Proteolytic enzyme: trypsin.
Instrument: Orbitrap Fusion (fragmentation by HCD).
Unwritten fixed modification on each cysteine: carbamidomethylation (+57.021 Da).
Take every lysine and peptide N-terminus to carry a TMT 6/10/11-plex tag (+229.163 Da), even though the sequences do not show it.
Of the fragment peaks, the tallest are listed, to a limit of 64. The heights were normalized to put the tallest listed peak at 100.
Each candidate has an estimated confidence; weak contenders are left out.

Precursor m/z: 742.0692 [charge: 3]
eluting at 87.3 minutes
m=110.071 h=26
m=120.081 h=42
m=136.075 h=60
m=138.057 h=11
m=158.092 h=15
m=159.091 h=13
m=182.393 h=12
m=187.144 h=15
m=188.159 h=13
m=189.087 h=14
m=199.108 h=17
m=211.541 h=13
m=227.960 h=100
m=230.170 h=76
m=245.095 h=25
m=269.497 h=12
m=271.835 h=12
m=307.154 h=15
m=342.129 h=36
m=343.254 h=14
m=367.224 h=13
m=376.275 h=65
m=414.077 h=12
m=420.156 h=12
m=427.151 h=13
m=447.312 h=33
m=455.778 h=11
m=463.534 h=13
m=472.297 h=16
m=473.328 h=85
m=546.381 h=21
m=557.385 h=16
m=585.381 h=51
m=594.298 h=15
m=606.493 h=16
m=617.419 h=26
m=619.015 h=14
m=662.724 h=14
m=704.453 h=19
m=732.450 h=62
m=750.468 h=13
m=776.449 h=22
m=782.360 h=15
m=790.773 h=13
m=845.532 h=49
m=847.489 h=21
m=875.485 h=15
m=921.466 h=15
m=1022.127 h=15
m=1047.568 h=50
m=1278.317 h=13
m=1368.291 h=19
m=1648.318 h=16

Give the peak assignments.
120.08 -> imm F, 136.08 -> imm Y, 230.17 -> cleaved tag, 342.13 -> int. PED, 343.25 -> b1, 376.28 -> y1, 472.30 -> b2, 473.33 -> y2, 557.39 -> a3, 585.38 -> b3, 704.45 -> a4, 732.45 -> b4, 845.53 -> b5, 875.49 -> y6

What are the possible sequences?
LELFLPEDYPM[Oxidation]SAPK, probability 0.99

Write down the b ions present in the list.
b1, b2, b3, b4 and b5.

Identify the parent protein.
Ubiquitin-conjugating enzyme E2 N (ben, P35128), residues 54 to 68.

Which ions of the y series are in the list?
y1, y2 and y6.

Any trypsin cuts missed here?
No missed sites.